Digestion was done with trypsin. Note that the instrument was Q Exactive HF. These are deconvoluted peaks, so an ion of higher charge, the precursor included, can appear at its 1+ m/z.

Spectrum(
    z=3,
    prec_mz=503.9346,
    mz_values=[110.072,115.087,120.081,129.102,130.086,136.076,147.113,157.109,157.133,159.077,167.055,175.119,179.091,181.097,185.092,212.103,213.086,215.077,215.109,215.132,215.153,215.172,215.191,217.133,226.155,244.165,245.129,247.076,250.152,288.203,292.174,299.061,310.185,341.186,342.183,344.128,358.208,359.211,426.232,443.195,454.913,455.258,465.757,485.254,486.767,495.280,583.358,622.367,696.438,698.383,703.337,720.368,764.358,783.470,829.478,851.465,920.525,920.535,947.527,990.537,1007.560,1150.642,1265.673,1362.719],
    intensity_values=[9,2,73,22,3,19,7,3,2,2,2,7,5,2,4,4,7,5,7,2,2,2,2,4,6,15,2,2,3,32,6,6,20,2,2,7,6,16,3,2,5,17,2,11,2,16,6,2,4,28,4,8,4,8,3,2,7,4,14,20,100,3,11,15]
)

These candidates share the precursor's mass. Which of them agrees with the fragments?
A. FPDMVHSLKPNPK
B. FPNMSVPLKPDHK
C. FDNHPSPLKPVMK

A

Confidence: confident, 99%
Ions assigned: imm(H) (110.07); imm(F) (120.08); y1-H2O (129.10); y1-NH3 (130.09); y1 (147.11); a2 (217.13); y2-H2O (226.16); y2 (244.17); b2 (245.13); y3-NH3 (341.19); internal-PDM (344.13); y3 (358.21); internal-PDMV (443.20); y12^3 (454.91); y4 (455.26); y5 (583.36); y6 (696.44); y7 (783.47); y8 (920.54); y10 (1150.64); y11 (1265.67); y12 (1362.72)